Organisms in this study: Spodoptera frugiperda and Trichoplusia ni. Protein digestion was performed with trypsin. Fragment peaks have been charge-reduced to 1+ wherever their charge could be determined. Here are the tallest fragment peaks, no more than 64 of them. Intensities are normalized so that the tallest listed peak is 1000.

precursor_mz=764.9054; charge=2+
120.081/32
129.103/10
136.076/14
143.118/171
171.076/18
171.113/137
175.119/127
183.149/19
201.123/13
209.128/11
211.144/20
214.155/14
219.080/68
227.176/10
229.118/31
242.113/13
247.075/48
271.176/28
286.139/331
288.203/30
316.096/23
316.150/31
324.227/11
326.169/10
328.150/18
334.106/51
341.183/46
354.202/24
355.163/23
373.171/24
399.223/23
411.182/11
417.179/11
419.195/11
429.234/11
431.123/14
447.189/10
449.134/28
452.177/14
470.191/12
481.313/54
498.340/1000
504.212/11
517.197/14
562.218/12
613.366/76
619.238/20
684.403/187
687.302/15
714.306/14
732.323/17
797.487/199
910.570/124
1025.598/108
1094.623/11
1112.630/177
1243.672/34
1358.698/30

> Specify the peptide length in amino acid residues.
14 residues long.

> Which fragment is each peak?
  143.118 a2+
  171.113 b2+
  175.119 y1+
  183.149 int(PI-CO)
  201.123 int(LD-CO)
  211.144 int(PI)
  219.080 int(MS)
  227.176 int(LL)
  229.118 int(LD)
  247.075 int(DM)
  271.176 y2-NH3+
  286.139 b3+
  288.203 y2+
  316.096 int(DMS-H2O)
  316.150 int(SDL)
  324.227 int(PIL)
  326.169 int(DPI)
  334.106 int(DMS)
  417.179 b4+
  429.234 int(SDLL)
  447.189 int(LDMS)
  449.134 int(DMSD)
  481.313 y4-NH3+
  498.340 y4+
  504.212 b5+
  613.366 y5+
  619.238 b6+
  684.403 y6+
  714.306 b7-H2O+
  732.323 b7+
  797.487 y7+
  910.570 y8+
  1025.598 y9+
  1094.623 y10-H2O+
  1112.630 y10+
  1243.672 y11+
  1358.698 y12+

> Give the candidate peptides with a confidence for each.
* GLDMSDLLADPILR, high, 99%